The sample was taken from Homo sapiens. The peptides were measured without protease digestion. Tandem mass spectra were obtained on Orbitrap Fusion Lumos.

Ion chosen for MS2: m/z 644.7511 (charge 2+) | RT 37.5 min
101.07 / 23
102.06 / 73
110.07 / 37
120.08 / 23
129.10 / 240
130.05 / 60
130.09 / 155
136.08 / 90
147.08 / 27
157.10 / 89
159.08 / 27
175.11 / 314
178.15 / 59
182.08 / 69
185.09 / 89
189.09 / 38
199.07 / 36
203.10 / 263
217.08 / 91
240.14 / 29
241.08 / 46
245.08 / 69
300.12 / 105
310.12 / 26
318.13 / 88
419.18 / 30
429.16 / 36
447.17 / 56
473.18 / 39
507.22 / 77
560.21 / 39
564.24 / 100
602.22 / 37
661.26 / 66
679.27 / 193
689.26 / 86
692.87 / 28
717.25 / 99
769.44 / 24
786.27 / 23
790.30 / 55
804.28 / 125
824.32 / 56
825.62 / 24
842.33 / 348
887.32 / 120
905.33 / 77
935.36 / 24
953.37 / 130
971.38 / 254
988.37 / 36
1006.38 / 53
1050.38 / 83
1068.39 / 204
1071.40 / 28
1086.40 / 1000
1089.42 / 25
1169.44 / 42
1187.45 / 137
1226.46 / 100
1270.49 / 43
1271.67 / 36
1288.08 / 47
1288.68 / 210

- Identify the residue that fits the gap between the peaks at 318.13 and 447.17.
  The match is glutamate (E): gap 129.04, residue mass 129.04.

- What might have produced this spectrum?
  TTDEYDGHSTY - 99%

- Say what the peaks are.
  m/z 102.06: immonium E
m/z 110.07: immonium H
m/z 136.08: immonium Y
m/z 175.11: a2
m/z 182.08: y1
m/z 185.09: b2-H2O
m/z 189.09: int ST
m/z 199.07: int TD-H2O
m/z 203.10: b2
m/z 217.08: int TD
m/z 245.08: int DE
m/z 300.12: b3-H2O
m/z 310.12: int DGH
m/z 318.13: b3
m/z 419.18: a4
m/z 429.16: b4-H2O
m/z 447.17: b4
m/z 473.18: int YDGH
m/z 507.22: y4
m/z 564.24: y5
m/z 661.26: y6-H2O
m/z 679.27: y6
m/z 824.32: y7-H2O
m/z 842.33: y7
m/z 953.37: y8-H2O
m/z 971.38: y8
m/z 988.37: b9-H2O
m/z 1006.38: b9
m/z 1068.39: y9-H2O
m/z 1086.40: y9
m/z 1089.42: b10-H2O
m/z 1169.44: y10-H2O
m/z 1187.45: y10

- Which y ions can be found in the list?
  y1, y4, y5, y6, y7, y8, y9 and y10.

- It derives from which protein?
  Flavin reductase (NADPH) (BLVRB, P30043), residues 190 to 200.

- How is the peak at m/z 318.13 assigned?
  What appears at m/z 318.13 is b3, namely the first 3 residues (TTD), charge 1+.

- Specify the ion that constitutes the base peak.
  Assignment for m/z 1086.40: y9, i.e. the last 9 residues (DEYDGHSTY), charge 1+.